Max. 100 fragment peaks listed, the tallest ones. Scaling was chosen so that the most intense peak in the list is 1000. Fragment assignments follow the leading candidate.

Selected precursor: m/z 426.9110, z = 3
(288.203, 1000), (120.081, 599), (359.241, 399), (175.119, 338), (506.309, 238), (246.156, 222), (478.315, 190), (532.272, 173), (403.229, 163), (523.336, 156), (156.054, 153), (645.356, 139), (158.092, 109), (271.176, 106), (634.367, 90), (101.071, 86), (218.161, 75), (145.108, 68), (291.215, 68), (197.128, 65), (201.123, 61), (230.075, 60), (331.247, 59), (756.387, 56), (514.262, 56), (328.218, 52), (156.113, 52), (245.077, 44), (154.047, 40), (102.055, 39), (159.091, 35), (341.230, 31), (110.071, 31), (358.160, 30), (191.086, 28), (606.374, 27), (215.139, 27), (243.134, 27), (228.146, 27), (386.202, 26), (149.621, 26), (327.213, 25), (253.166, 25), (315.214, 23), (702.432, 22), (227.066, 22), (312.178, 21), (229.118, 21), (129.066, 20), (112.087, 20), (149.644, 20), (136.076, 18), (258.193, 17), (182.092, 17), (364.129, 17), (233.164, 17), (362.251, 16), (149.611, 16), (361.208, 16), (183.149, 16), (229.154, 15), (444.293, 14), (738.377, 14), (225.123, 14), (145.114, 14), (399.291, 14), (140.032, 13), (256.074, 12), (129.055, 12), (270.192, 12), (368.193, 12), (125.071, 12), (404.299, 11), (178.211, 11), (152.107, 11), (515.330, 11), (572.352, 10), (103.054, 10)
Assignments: 175.119 [y1 +R] | 288.203 [y2 +L] | 403.229 [y3 +D] | 532.272 [y4 +E] | 645.356 [y5 +L] | 246.156 [b1 +(itraq4)-T] | 359.241 [b2 +L] | 506.309 [b3 +F] | 634.367 [b4 +Q] | 158.092 [y1-17] | 270.192 [y2-18] | 271.176 [y2-17] | 386.202 [y3-17] | 514.262 [y4-18] | 756.387 [y6-17] | 341.230 [b2-18] | 218.161 [a1] | 331.247 [a2] | 478.315 [a3] | 606.374 [a4] | 201.123 [DL-28 internal] | 215.139 [LE-28 internal] | 225.123 [LE-18 internal] | 227.066 [ED-18 internal] | 229.118 [DL internal] | 243.134 [LE internal] | 245.077 [ED internal] | 358.160 [LED internal] | 101.071 [Q immonium] | 102.055 [E immonium] | 112.087 [R-17 immonium] | 120.081 [F immonium] | 145.108 [tag ion]
Best candidate: (itraq4)-TLFQLEDLR, probability 0.99
Calculated mass: 1277.7101 Da
Error: +0.8 ppm
Protein match: Unconventional myosin-Ib (Myo1b, P46735)
Organism: Mus musculus
Neutral mass: 1277.711 Da
Residues the ladder does not order: none

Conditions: Species sampled: Mus musculus. The sample: material: sperm; itraq mix: Cmtm4 knockout and wild type. Protein cleavage by trypsin. MS instrument: Q Exactive.